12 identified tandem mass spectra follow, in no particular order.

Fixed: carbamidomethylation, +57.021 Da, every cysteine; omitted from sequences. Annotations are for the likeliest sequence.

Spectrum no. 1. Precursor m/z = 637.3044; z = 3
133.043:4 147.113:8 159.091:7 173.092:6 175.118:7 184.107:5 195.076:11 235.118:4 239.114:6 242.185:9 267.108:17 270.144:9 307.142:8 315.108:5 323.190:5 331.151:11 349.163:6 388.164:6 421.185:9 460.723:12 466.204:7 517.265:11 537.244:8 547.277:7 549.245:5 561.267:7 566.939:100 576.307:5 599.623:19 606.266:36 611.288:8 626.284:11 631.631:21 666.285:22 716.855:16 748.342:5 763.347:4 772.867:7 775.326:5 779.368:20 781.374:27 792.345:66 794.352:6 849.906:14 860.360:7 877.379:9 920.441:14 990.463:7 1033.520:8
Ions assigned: y14(3+) = 566.94, y6 = 792.35, y5 = 606.27, y13(2+) = 781.37, prec-17(3+) = 631.63, internal-HE = 267.11, y12(2+) = 716.86, y14(2+) = 849.91, y7 = 920.44, y7(2+) = 460.72, y8(2+) = 517.27, b2-17 = 195.08, b3-18 = 331.15, b8 = 877.38, internal-LK = 242.19, y3 = 421.19, y1 = 147.11, y8 = 1033.52, y2 = 307.14, b9 = 990.46, immonium W = 159.09, internal-HEAQ = 466.20, b8-17 = 860.36, y13-17(2+) = 772.87, y6-17(2+) = 388.16, b3 = 349.16, internal-HE-28 = 239.11, a2 = 184.11, y6-17 = 775.33, b7 = 748.34, b5 = 549.25, internal-PH = 235.12, immonium C(cam) = 133.04
Candidates: {"NPHEAQAELKWGQNCK": "99%"}
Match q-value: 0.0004

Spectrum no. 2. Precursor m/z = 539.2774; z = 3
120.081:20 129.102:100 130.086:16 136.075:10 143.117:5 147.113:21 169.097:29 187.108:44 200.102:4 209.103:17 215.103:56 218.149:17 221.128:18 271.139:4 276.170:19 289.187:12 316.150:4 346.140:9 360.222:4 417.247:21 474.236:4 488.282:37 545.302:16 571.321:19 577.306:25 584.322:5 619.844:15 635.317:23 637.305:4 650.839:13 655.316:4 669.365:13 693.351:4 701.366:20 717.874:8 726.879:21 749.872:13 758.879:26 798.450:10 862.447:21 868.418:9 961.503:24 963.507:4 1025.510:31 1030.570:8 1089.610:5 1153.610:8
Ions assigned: y1-18 = 129.10, b2 = 215.10, a2 = 187.11, y6 = 488.28, y10 = 1025.51, y14(2+) = 758.88, y11(2+) = 577.31, y7 = 635.32, y9 = 862.45, y5 = 417.25, y14-64(2+) = 726.88, y1 = 147.11, y13(2+) = 701.37, immonium F = 120.08, y7-64 = 571.32, internal-FK = 276.17, y2 = 218.15, y1-17 = 130.09, y13-64(2+) = 669.37, y14-18(2+) = 749.87, y12(2+) = 650.84, y3 = 289.19, y9-64 = 798.45, immonium Y = 136.08, b7 = 868.42, y11 = 1153.61, y11-64 = 1089.61, internal-AGAA = 271.14, internal-AGA = 200.10, b3 = 316.15, y4 = 360.22, b8-18 = 963.51, b12-18(2+) = 655.32
Candidates: {"VDTFKYNLM(ox)AGAAAK": "99%"}
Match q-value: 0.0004

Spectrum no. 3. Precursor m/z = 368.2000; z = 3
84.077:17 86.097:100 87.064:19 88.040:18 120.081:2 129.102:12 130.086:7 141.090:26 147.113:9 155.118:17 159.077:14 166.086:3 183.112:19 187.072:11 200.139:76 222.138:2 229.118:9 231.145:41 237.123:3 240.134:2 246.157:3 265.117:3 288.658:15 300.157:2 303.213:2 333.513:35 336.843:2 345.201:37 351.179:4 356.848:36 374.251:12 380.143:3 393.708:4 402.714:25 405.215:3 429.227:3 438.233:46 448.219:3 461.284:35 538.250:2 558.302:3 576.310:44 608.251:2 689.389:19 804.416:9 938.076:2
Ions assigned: immonium L/I = 86.10, a2 = 200.14, y8(2+) = 438.23, y5 = 576.31, y4(2+) = 231.15, y6(2+) = 345.20, y4 = 461.28, y7(2+) = 402.71, y6 = 689.39, immonium D = 88.04, y5(2+) = 288.66, internal-SA = 159.08, y1-18 = 129.10, y3 = 374.25, internal-AD = 187.07, internal-DL = 229.12, y1 = 147.11, y7 = 804.42, y1-17 = 130.09, y7-18(2+) = 393.71, y5-18 = 558.30, y8-18(2+) = 429.23, internal-IAD = 300.16, y2 = 303.21, y4-18(2+) = 222.14
Candidates: {"NIADLDSARK": "99%"}
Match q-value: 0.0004

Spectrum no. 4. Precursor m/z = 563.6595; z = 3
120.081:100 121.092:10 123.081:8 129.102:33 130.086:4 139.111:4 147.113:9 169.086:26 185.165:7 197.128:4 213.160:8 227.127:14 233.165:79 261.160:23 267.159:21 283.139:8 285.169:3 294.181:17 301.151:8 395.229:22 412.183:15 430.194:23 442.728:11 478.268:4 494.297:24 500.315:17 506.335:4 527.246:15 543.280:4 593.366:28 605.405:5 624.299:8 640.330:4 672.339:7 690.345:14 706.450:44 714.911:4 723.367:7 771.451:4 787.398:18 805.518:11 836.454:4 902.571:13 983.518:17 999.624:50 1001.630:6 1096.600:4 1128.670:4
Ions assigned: immonium F = 120.08, a2 = 233.17, y9 = 999.62, y6 = 706.45, y1-18 = 129.10, y5 = 593.37, y4 = 494.30, internal-GDKE = 430.19, b2 = 261.16, y3 = 395.23, b7 = 787.40, b9 = 983.52, y2 = 294.18, y9(2+) = 500.32, b6 = 690.35, y8 = 902.57, y7 = 805.52, b8(2+) = 442.73, y1 = 147.11, internal-VL = 213.16, internal-GDK = 301.15, b6-18 = 672.34, internal-VL-28 = 185.17, internal-PPVLVV = 605.41, y14(2+) = 771.45, b10 = 1096.60, y10 = 1128.67, y1-17 = 130.09, y13(2+) = 714.91, internal-PV = 197.13, internal-PPVLV = 506.34
Candidates: {"FLGDKEPPVLVVTFK": "99%"}
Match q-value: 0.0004

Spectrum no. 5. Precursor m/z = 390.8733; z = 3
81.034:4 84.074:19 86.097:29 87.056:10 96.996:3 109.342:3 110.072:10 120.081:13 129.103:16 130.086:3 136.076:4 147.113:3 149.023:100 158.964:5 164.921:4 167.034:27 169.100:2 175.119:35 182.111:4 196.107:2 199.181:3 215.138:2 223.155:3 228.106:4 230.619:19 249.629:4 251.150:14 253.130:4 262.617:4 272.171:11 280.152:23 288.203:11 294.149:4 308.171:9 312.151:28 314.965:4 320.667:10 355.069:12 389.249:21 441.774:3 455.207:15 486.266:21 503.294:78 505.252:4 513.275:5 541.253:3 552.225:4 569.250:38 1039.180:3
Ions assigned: y4 = 503.29, b5 = 569.25, y1 = 175.12, immonium L/I = 86.10, y4-17 = 486.27, y3 = 389.25, b4 = 455.21, b2 = 251.15, y2 = 288.20, immonium N = 87.06, immonium H = 110.07, b3 = 308.17, b5-64 = 505.25, b5-17 = 552.23, b4(2+) = 228.11, a2 = 223.16, a5 = 541.25, internal-TI = 215.14
Candidates: {"LHGM(ox)NVNTIR": "99%"}
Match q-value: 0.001

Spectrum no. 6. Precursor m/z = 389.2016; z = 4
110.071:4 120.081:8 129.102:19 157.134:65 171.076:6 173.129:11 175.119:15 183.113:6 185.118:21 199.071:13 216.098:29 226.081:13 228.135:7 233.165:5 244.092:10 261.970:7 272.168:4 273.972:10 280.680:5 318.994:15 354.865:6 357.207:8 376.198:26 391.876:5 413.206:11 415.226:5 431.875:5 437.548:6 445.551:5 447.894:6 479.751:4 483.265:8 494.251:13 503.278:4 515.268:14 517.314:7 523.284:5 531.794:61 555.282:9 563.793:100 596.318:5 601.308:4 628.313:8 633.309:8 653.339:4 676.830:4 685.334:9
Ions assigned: y9(2+) = 563.79, a2 = 157.13, y9-64(2+) = 531.79, internal-NE-28 = 216.10, y9(3+) = 376.20, y1 = 175.12, y8(2+) = 515.27, internal-AERH = 494.25, internal-NE-18 = 226.08, internal-NE = 244.09, y11(2+) = 685.33, y9-17(2+) = 555.28, y8-64(2+) = 483.27, y10(2+) = 628.31, internal-LN = 228.14, y6(2+) = 415.23, y10-64(2+) = 596.32, y11-64(2+) = 653.34, y7(2+) = 479.75, immonium H = 110.07, y11-17(2+) = 676.83
Candidates: {"ALNEPAERHTM(ox)IR": "99%"}
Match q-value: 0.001

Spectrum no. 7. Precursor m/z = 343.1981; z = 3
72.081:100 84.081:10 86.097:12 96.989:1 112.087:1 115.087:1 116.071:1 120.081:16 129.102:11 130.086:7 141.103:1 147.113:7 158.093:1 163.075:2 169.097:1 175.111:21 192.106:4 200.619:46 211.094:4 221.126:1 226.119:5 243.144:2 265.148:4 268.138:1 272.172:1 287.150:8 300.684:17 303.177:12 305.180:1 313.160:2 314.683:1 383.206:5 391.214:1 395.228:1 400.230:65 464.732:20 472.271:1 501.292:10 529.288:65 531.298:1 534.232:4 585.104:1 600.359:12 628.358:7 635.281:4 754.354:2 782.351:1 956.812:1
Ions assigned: immonium V = 72.08, y3 = 400.23, b5 = 529.29, y3(2+) = 200.62, immonium F = 120.08, y2 = 303.18, a6 = 600.36, a5 = 501.29, b2-17 = 287.15, b6 = 628.36, internal-PQ = 226.12, y3-17 = 383.21, y3-17(2+) = 192.11, b5(2+) = 265.15, y1-17 = 158.09, internal-PA-28 = 141.10, internal-PA = 169.10, immonium R-17 = 112.09, b6(2+) = 314.68, b4 = 472.27
Candidates: {"FRPAGVPQR": "95%"}
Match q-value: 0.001

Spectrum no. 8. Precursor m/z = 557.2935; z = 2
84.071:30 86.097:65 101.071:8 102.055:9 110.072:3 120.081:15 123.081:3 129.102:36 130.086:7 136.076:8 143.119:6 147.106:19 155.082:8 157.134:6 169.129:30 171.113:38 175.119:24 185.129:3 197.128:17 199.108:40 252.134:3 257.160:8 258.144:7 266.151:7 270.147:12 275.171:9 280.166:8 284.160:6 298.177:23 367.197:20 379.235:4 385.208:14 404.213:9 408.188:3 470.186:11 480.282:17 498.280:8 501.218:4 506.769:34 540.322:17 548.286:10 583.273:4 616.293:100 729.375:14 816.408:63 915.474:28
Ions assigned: y5 = 616.29, immonium L/I = 86.10, y7 = 816.41, b2 = 199.11, a2 = 171.11, y1-18 = 129.10, y9(2+) = 506.77, y8 = 915.47, b3 = 298.18, b4-18 = 367.20, internal-PV = 197.13, b5-18 = 480.28, b4 = 385.21, y6 = 729.38, internal-PDEQ = 470.19, prec-18(2+) = 548.29, y2 = 275.17, y3 = 404.21, immonium E = 102.06, immonium Q = 101.07, y2-18 = 257.16, b3-18 = 280.17, internal-PVS-18 = 266.15, y2-17 = 258.14, y1-17 = 130.09, internal-PVS = 284.16
Candidates: {"TPVSIPDEQK": "99%"}
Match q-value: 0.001

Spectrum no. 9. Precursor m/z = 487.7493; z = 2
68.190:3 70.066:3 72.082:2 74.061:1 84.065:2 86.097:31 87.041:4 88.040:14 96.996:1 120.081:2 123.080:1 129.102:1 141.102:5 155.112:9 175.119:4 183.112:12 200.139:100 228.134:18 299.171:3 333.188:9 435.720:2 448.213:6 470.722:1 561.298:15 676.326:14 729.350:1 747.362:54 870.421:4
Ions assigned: a2 = 200.14, y7 = 747.36, immonium L/I = 86.10, b2 = 228.13, y5 = 561.30, immonium D = 88.04, y6 = 676.33, y3 = 333.19, y4 = 448.21, y1 = 175.12, b3 = 299.17
Candidates: {"NIADLDSAR": "99%"}
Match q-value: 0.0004

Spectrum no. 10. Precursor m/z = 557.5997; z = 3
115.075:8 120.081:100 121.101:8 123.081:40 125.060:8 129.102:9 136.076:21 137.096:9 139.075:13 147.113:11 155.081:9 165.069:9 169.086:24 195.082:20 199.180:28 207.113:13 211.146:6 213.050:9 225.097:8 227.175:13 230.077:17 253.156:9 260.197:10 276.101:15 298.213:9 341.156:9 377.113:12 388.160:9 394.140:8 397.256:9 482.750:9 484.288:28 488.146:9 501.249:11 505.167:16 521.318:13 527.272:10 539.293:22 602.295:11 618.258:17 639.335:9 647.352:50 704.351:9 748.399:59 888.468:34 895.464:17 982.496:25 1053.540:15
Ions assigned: immonium F = 120.08, y6 = 748.40, y5 = 647.35, y4 = 484.29, y8 = 982.50, immonium Y = 136.08, y7 = 895.46, b2 = 230.08, b5 = 618.26, b4 = 505.17, internal-M(ox)Q = 276.10, y9 = 1053.54, b3 = 377.11, y1 = 147.11, internal-YSHI = 501.25, y9(2+) = 527.27, y2 = 260.20, y1-18 = 129.10, y3 = 397.26, b2-17 = 213.05, y8-18(2+) = 482.75, b4-17 = 488.15, internal-YSH = 388.16, y11-17(2+) = 639.34, internal-SH = 225.10
Candidates: {"DNM(ox)QLASFTYSHIK": "99%"}
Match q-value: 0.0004

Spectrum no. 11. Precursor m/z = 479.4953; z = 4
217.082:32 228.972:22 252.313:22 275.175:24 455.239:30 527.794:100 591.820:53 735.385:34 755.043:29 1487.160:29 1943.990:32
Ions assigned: y9(2+) = 527.79, y10(2+) = 591.82, y13(2+) = 735.39, b2 = 217.08
Candidates: {"TDTKSEAQTTAQRPPQR": "90%"}
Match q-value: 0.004

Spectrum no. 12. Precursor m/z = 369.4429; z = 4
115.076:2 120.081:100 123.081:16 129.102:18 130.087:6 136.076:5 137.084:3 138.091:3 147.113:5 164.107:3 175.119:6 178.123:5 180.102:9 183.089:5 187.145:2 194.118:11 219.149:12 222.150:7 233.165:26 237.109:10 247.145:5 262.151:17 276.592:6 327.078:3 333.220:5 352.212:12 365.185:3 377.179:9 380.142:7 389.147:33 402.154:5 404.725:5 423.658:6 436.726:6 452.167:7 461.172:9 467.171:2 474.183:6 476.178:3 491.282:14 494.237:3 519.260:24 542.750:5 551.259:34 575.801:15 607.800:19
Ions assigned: immonium F = 120.08, y9(2+) = 551.26, a2 = 233.17, y9-64(2+) = 519.26, y10(2+) = 607.80, y1-18 = 129.10, y10-64(2+) = 575.80, y7(2+) = 436.73, y1-17 = 130.09, y1 = 147.11, y9-17(2+) = 542.75, y7-64(2+) = 404.73, y3 = 365.19, y8(2+) = 494.24
Candidates: {"IFLNDDRHVM(ox)AK": "99%"}
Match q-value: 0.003

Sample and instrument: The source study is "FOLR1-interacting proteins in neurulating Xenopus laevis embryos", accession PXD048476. Organism of origin: Xenopus laevis. Digestion of the proteins employed trypsin. Recorded on Q Exactive.